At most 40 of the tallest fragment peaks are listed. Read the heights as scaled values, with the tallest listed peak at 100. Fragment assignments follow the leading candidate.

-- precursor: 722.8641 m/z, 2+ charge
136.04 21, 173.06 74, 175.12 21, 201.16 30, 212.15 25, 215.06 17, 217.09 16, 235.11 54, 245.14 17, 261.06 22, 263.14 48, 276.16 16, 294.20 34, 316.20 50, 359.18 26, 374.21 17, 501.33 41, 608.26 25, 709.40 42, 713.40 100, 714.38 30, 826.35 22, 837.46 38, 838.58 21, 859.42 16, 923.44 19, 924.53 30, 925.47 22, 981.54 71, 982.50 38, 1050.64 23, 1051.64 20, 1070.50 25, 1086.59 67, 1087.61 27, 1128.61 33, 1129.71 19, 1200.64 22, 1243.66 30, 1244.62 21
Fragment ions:
- 713.40: y6
- 1086.59: y9
- 501.33: y4
- 1087.61: y9 M+1
- 359.18: b3
- 1200.64: y10
- 826.35: y7
- 175.12: y1
- 136.04: Imm-Y
- 245.14: b2
- 217.09: a2
Top hit: FPNPYIPDTPQR
Match probability: 99%
Mods: none
Elemental formula: C67H97N17O19
Error: -0.7 ppm
Backbone bonds with an ion: 6 of 11
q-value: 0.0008
Protein's organism: Ruminiclostridium cellulolyticum
Precursor neutral mass: 1443.714 Da

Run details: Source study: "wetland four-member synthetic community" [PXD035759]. The sample: organism: Ruminiclostridium cellulolyticum + Desulfovibrio vulgaris + Methanospirillum hungatei + Methanosaeta concilii; strain: H10 + Hildenborough + JF-1 + GP6; material: cells (quad-culture cell pellet); medium: modified VM medium with 10 g/L cellulose. The proteins underwent trypsin digestion. Fragmentation by HCD; spectra measured on LTQ Orbitrap Elite. Expect fragment mass errors of up to 0.5 m/z.